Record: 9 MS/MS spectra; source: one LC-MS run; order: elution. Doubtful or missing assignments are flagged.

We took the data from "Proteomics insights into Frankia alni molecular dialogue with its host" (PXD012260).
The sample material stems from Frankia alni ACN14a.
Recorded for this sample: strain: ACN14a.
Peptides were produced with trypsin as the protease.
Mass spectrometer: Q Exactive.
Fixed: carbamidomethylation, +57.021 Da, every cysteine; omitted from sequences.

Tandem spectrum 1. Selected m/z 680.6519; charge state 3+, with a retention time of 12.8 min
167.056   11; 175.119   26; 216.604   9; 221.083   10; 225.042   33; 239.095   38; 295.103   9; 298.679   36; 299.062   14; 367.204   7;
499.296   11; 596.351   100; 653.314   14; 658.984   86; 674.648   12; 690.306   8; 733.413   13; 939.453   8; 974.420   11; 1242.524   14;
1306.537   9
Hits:
* TAGRDEASANM(+15.99)ADHPPVQR at M+1: 60%
Assignments:
167.056   11 = n/a; 175.119   26 = y1; 216.604   9 = n/a; 221.083   10 = n/a; 225.042   33 = n/a; 239.095   38 = n/a; 295.103   9 = n/a; 298.679   36 = y5^2; 299.062   14 = n/a; 367.204   7 = y6^2;
499.296   11 = y4; 596.351   100 = y5; 653.314   14 = n/a; 658.984   86 = prec-64^3; 674.648   12 = prec-17^3; 690.306   8 = n/a; 733.413   13 = y6; 939.453   8 = n/a; 974.420   11 = n/a; 1242.524   14 = n/a;
1306.537   9 = b13

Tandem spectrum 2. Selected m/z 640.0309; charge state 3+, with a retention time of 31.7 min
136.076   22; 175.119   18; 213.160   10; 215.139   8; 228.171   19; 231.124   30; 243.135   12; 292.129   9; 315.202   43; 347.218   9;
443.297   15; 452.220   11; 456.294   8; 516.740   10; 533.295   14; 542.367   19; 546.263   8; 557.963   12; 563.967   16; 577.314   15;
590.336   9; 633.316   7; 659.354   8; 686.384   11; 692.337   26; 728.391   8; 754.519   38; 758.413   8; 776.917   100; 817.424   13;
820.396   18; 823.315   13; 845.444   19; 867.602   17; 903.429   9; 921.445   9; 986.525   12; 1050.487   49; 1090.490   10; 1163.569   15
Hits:
* YRSAVDQTEIIVVKPAK at M+1: 99%
Modifications: none
Intensity explained: 52%
Assignments:
136.076   22 = imm. Y; 175.119   18 = n/a; 213.160   10 = int(IV); 215.139   8 = int(EI-28); 228.171   19 = int(VK); 231.124   30 = n/a; 243.135   12 = int(EI); 292.129   9 = n/a; 315.202   43 = y3; 347.218   9 = n/a;
443.297   15 = y4; 452.220   11 = b8-18^2; 456.294   8 = n/a; 516.740   10 = b9-18^2; 533.295   14 = n/a; 542.367   19 = y5; 546.263   8 = n/a; 557.963   12 = n/a; 563.967   16 = n/a; 577.314   15 = b5;
590.336   9 = n/a; 633.316   7 = n/a; 659.354   8 = n/a; 686.384   11 = n/a; 692.337   26 = b6; 728.391   8 = n/a; 754.519   38 = y7; 758.413   8 = n/a; 776.917   100 = n/a; 817.424   13 = n/a;
820.396   18 = b7; 823.315   13 = n/a; 845.444   19 = n/a; 867.602   17 = y8; 903.429   9 = b8-18; 921.445   9 = b8; 986.525   12 = n/a; 1050.487   49 = b9; 1090.490   10 = n/a; 1163.569   15 = b10

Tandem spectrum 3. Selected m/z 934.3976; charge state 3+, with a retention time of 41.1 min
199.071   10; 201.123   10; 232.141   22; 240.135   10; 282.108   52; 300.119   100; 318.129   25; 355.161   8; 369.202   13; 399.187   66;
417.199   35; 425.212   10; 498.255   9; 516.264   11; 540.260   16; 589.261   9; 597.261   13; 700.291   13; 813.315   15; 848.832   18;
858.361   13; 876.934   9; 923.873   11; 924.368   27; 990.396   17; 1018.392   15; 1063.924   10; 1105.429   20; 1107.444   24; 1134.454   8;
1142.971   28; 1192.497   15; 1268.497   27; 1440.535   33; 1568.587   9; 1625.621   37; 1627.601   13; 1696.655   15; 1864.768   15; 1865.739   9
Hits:
* DTTVVASFDPAAGQGDYSCSACGNHGR at M+1: 99%
Modifications: only the fixed ones
Intensity explained: 87%
Assignments:
199.071   10 = b2-18; 201.123   10 = int(TV); 232.141   22 = y2; 240.135   10 = int(PAA); 282.108   52 = n/a; 300.119   100 = b3-18; 318.129   25 = b3; 355.161   8 = int(DPAA); 369.202   13 = y3; 399.187   66 = b4-18;
417.199   35 = b4; 425.212   10 = int(PAAGQ); 498.255   9 = b5-18; 516.264   11 = b5; 540.260   16 = y5; 589.261   9 = n/a; 597.261   13 = n/a; 700.291   13 = y6; 813.315   15 = y15^2; 848.832   18 = y16^2;
858.361   13 = y8; 876.934   9 = n/a; 923.873   11 = y18-18^2; 924.368   27 = y18-17^2; 990.396   17 = y19^2; 1018.392   15 = y9; 1063.924   10 = y20^2; 1105.429   20 = y10; 1107.444   24 = y21^2; 1134.454   8 = y22-17^2;
1142.971   28 = y22^2; 1192.497   15 = y23^2; 1268.497   27 = y11; 1440.535   33 = y13; 1568.587   9 = y14; 1625.621   37 = y15; 1627.601   13 = n/a; 1696.655   15 = y16; 1864.768   15 = y18; 1865.739   9 = n/a

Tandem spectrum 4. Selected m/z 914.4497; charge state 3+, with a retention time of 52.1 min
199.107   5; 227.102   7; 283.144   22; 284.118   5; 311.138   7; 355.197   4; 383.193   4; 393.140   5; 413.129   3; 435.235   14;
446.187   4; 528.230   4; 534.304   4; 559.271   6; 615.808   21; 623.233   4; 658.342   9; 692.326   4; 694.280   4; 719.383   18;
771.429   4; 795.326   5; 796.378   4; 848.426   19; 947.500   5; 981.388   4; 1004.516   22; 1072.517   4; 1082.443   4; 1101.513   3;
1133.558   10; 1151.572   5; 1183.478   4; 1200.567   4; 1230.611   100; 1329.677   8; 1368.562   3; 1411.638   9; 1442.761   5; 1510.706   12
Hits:
* YFQDDALSDDKLVPEGVEGQVPYR at M+1: 90%
Modifications: none
Intensity explained: 77%
Assignments:
199.107   5 = int(PE-28); 227.102   7 = int(PE); 283.144   22 = a2; 284.118   5 = n/a; 311.138   7 = b2; 355.197   4 = n/a; 383.193   4 = int(VPEG); 393.140   5 = n/a; 413.129   3 = n/a; 435.235   14 = y3;
446.187   4 = int(SDDK); 528.230   4 = n/a; 534.304   4 = y4; 559.271   6 = n/a; 615.808   21 = y11^2; 623.233   4 = n/a; 658.342   9 = n/a; 692.326   4 = n/a; 694.280   4 = n/a; 719.383   18 = y6;
771.429   4 = n/a; 795.326   5 = n/a; 796.378   4 = n/a; 848.426   19 = y7; 947.500   5 = y8; 981.388   4 = n/a; 1004.516   22 = y9; 1072.517   4 = n/a; 1082.443   4 = n/a; 1101.513   3 = n/a;
1133.558   10 = y10; 1151.572   5 = y21^2; 1183.478   4 = n/a; 1200.567   4 = n/a; 1230.611   100 = y11; 1329.677   8 = y12; 1368.562   3 = n/a; 1411.638   9 = b12; 1442.761   5 = y13; 1510.706   12 = b13

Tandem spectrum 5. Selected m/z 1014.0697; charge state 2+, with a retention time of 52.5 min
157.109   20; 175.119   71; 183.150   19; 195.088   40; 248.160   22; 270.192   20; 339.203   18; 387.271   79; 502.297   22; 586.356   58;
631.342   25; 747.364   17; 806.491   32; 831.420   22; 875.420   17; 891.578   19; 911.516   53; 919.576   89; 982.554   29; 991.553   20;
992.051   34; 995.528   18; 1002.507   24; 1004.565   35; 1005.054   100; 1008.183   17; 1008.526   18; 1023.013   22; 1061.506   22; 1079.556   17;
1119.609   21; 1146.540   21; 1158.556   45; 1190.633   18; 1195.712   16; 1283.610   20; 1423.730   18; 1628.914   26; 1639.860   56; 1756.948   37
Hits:
* RIPVVVLTTSEAEEDVLR at M+1: 85%
Modifications: none
Intensity explained: 39%
Assignments:
157.109   20 = y1-18; 175.119   71 = y1; 183.150   19 = n/a; 195.088   40 = n/a; 248.160   22 = n/a; 270.192   20 = b2; 339.203   18 = n/a; 387.271   79 = y3; 502.297   22 = y4; 586.356   58 = n/a;
631.342   25 = y5; 747.364   17 = n/a; 806.491   32 = n/a; 831.420   22 = y7; 875.420   17 = n/a; 891.578   19 = n/a; 911.516   53 = n/a; 919.576   89 = n/a; 982.554   29 = n/a; 991.553   20 = n/a;
992.051   34 = n/a; 995.528   18 = n/a; 1002.507   24 = n/a; 1004.565   35 = prec-18^2; 1005.054   100 = prec-17^2; 1008.183   17 = n/a; 1008.526   18 = n/a; 1023.013   22 = n/a; 1061.506   22 = n/a; 1079.556   17 = n/a;
1119.609   21 = n/a; 1146.540   21 = n/a; 1158.556   45 = n/a; 1190.633   18 = n/a; 1195.712   16 = b11; 1283.610   20 = n/a; 1423.730   18 = n/a; 1628.914   26 = n/a; 1639.860   56 = b15; 1756.948   37 = y16

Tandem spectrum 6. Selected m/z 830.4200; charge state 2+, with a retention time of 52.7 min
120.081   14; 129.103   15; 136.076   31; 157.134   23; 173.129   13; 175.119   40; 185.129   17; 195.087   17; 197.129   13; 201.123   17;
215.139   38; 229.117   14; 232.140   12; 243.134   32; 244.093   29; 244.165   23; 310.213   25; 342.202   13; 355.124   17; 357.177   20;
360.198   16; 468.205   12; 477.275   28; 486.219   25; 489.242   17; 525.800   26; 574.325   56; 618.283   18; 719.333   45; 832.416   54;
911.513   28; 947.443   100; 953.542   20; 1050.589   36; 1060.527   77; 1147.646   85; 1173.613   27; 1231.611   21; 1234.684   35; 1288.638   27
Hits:
* LEQDLLDLTEEQGR at M+1: 99%
Modifications: none
Intensity explained: 54%
Assignments:
120.081   14 = n/a; 129.103   15 = n/a; 136.076   31 = n/a; 157.134   23 = n/a; 173.129   13 = n/a; 175.119   40 = y1; 185.129   17 = n/a; 195.087   17 = n/a; 197.129   13 = n/a; 201.123   17 = int(DL-28);
215.139   38 = a2; 229.117   14 = int(DL); 232.140   12 = y2; 243.134   32 = b2; 244.093   29 = int(QD); 244.165   23 = n/a; 310.213   25 = n/a; 342.202   13 = int(DLL); 355.124   17 = n/a; 357.177   20 = int(QDL);
360.198   16 = y3; 468.205   12 = b4-18; 477.275   28 = n/a; 486.219   25 = b4; 489.242   17 = y4; 525.800   26 = n/a; 574.325   56 = n/a; 618.283   18 = y5; 719.333   45 = y6; 832.416   54 = y7;
911.513   28 = n/a; 947.443   100 = y8; 953.542   20 = n/a; 1050.589   36 = n/a; 1060.527   77 = y9; 1147.646   85 = n/a; 1173.613   27 = y10; 1231.611   21 = n/a; 1234.684   35 = n/a; 1288.638   27 = y11

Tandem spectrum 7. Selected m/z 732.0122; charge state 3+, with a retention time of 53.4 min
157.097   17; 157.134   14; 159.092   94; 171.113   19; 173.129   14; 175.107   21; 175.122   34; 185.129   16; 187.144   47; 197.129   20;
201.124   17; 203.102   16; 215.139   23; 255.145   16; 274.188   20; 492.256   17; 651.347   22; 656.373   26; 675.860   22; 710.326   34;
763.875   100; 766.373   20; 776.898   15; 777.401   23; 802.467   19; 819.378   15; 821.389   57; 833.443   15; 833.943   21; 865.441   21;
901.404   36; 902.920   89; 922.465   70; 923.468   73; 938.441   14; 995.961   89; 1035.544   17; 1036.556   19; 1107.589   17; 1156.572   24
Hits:
* TTWYDGVRFEEVSMGYPR at M+1: 90%
Modifications: none
Intensity explained: 45%
Assignments:
157.097   17 = int(GV); 157.134   14 = n/a; 159.092   94 = imm. W; 171.113   19 = n/a; 173.129   14 = n/a; 175.107   21 = a2; 175.122   34 = n/a; 185.129   16 = n/a; 187.144   47 = n/a; 197.129   20 = n/a;
201.124   17 = n/a; 203.102   16 = b2; 215.139   23 = n/a; 255.145   16 = y2-17; 274.188   20 = n/a; 492.256   17 = y4; 651.347   22 = n/a; 656.373   26 = n/a; 675.860   22 = n/a; 710.326   34 = y6;
763.875   100 = y13^2; 766.373   20 = n/a; 776.898   15 = n/a; 777.401   23 = n/a; 802.467   19 = n/a; 819.378   15 = n/a; 821.389   57 = y14^2; 833.443   15 = n/a; 833.943   21 = n/a; 865.441   21 = n/a;
901.404   36 = n/a; 902.920   89 = y15^2; 922.465   70 = n/a; 923.468   73 = n/a; 938.441   14 = y8; 995.961   89 = y16^2; 1035.544   17 = n/a; 1036.556   19 = n/a; 1107.589   17 = n/a; 1156.572   24 = n/a

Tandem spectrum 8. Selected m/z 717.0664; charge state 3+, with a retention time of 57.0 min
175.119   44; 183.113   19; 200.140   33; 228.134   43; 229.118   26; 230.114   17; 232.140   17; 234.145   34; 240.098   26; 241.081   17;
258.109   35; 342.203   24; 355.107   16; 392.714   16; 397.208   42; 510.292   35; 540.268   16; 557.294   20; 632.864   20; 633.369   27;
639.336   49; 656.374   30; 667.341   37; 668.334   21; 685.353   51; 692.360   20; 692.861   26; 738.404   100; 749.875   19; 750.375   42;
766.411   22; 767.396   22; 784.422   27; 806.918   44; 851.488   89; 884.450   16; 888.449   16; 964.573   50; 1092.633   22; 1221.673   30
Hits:
* SHVMPAFIPPTLTVPVLDGR at M+2: 25%
* AAGGVHAQVRIEGREAIVTGR at M+2: 25%
Another sequence also explains some of the peaks.
Assignments for the first candidate:
175.119   44 = y1; 183.113   19 = n/a; 200.140   33 = n/a; 228.134   43 = n/a; 229.118   26 = n/a; 230.114   17 = n/a; 232.140   17 = y2; 234.145   34 = n/a; 240.098   26 = n/a; 241.081   17 = n/a;
258.109   35 = n/a; 342.203   24 = n/a; 355.107   16 = n/a; 392.714   16 = n/a; 397.208   42 = n/a; 510.292   35 = int(PPTLT); 540.268   16 = n/a; 557.294   20 = n/a; 632.864   20 = y12^2; 633.369   27 = y12^2+i;
639.336   49 = y6-17; 656.374   30 = y6; 667.341   37 = n/a; 668.334   21 = n/a; 685.353   51 = n/a; 692.360   20 = n/a; 692.861   26 = n/a; 738.404   100 = y7-17; 749.875   19 = n/a; 750.375   42 = n/a;
766.411   22 = n/a; 767.396   22 = n/a; 784.422   27 = n/a; 806.918   44 = n/a; 851.488   89 = n/a; 884.450   16 = n/a; 888.449   16 = n/a; 964.573   50 = n/a; 1092.633   22 = n/a; 1221.673   30 = n/a

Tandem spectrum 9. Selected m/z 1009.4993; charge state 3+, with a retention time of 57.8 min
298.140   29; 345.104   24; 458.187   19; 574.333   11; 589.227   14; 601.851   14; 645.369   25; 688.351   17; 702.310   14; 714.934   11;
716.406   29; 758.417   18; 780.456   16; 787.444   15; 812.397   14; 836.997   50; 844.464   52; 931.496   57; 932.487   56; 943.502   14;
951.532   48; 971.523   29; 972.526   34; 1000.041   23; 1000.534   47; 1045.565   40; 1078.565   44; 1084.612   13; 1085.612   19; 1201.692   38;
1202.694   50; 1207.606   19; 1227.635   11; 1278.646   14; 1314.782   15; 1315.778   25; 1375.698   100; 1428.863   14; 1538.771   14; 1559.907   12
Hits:
* LMEGQGTIIGVGAMEYPAEFSGAAANTLAR at M+1: 90%
Modifications: none
Intensity explained: 41%
Assignments:
298.140   29 = int(PAE); 345.104   24 = n/a; 458.187   19 = n/a; 574.333   11 = y5; 589.227   14 = n/a; 601.851   14 = n/a; 645.369   25 = y6; 688.351   17 = y14^2; 702.310   14 = n/a; 714.934   11 = n/a;
716.406   29 = y7; 758.417   18 = n/a; 780.456   16 = n/a; 787.444   15 = y8; 812.397   14 = b8-18; 836.997   50 = n/a; 844.464   52 = y9; 931.496   57 = y10; 932.487   56 = n/a; 943.502   14 = n/a;
951.532   48 = n/a; 971.523   29 = n/a; 972.526   34 = n/a; 1000.041   23 = n/a; 1000.534   47 = n/a; 1045.565   40 = n/a; 1078.565   44 = y11; 1084.612   13 = n/a; 1085.612   19 = n/a; 1201.692   38 = n/a;
1202.694   50 = n/a; 1207.606   19 = y12; 1227.635   11 = b13; 1278.646   14 = y13; 1314.782   15 = n/a; 1315.778   25 = n/a; 1375.698   100 = y14; 1428.863   14 = n/a; 1538.771   14 = y15; 1559.907   12 = n/a